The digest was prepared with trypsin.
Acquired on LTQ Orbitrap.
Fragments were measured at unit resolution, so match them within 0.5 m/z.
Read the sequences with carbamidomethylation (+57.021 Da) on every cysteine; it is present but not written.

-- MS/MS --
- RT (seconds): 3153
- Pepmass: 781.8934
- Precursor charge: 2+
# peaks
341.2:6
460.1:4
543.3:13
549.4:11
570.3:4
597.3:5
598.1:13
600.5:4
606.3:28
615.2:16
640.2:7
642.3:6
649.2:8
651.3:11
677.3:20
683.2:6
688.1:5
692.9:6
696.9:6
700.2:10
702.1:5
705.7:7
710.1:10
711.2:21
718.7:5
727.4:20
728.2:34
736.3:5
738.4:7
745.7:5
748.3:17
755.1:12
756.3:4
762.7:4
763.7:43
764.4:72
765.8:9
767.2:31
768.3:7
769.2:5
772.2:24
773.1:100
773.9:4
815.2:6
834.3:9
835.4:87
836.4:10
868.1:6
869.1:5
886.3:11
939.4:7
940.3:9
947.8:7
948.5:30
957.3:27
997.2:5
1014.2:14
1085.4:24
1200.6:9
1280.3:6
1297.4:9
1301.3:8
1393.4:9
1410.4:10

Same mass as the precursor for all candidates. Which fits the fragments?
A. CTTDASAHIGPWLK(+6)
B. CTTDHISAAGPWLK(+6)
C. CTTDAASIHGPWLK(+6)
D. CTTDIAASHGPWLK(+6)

B = CTTDHISAAGPWLK(+6). The b and y ions that match come to 15 for A, 23 for B, 15 for C and 15 for D.

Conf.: 99%
Ions assigned: b4-H2O = 460.1; y10++ = 543.3; y4 = 549.4; b5-NH3 = 598.1; y5 = 606.3; b5 = 615.2; y12-H2O++ = 642.3; b12++ = 649.2; y12++ = 651.3; y6 = 677.3; y13-H2O++ = 692.9; a6 = 700.2; b13++ = 705.7; b6-H2O = 710.1; b6-NH3 = 711.2; b6 = 728.2; y7 = 748.3; p-H2O++ = 773.1; b7 = 815.2; y8 = 835.4; y8 isotope = 836.4; b8 = 886.3; b9-H2O = 939.4; y9 = 948.5; b9 = 957.3; b10 = 1014.2; y10 = 1085.4; y11 = 1200.6; b12 = 1297.4; b13 = 1410.4